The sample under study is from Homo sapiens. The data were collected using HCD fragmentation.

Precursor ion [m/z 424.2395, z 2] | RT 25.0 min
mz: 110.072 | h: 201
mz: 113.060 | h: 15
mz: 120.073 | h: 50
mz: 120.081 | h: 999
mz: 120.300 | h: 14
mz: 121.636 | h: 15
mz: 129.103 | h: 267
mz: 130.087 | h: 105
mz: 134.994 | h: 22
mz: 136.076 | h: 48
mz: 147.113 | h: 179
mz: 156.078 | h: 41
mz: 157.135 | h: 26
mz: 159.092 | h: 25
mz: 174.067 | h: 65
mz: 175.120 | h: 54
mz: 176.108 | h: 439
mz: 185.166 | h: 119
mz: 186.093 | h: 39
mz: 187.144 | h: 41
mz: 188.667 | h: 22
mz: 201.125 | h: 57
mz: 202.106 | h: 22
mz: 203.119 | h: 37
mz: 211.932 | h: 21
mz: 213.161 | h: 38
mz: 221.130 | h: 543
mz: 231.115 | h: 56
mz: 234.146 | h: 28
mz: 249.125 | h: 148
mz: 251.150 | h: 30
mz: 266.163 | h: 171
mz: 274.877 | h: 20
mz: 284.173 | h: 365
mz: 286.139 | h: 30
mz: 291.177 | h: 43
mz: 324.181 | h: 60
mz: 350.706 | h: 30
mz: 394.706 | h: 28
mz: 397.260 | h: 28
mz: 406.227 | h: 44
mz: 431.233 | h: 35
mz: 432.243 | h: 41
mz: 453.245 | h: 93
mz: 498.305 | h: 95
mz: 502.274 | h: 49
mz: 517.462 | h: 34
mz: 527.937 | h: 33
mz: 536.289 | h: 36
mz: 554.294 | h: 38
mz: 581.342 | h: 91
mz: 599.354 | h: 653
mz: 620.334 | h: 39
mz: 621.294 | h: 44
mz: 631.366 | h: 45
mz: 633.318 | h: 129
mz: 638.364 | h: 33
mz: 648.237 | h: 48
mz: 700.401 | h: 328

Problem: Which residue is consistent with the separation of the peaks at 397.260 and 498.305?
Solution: The residue matching the gap of 101.045 is threonine (T), residue mass 101.048.

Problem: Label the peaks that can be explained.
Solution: imm F 120.081; y5 599.354; a2 221.130; y2 284.173; y6 700.401; y1-H2O 129.103; imm H 110.072; y1 147.113; y2-H2O 266.163; b2 249.125; y1-NH3 130.087; y4 498.305; internal TTIH 453.245; y5-H2O 581.342; b2-H2O 231.115; y5-H2O 2+ 291.177; y6 2+ 350.706; internal IH 251.150; y3 397.260

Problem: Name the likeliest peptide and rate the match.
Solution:
- FTTTIHK (99%)

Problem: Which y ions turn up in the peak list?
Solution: y1, y2, y3, y4, y5 and y6.

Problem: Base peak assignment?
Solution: m/z 120.081: imm F, the immonium ion of phenylalanine.

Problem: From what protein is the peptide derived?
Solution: Mitotic spindle assembly checkpoint protein MAD2A (MAD2L1, Q13257), residues 186 to 192.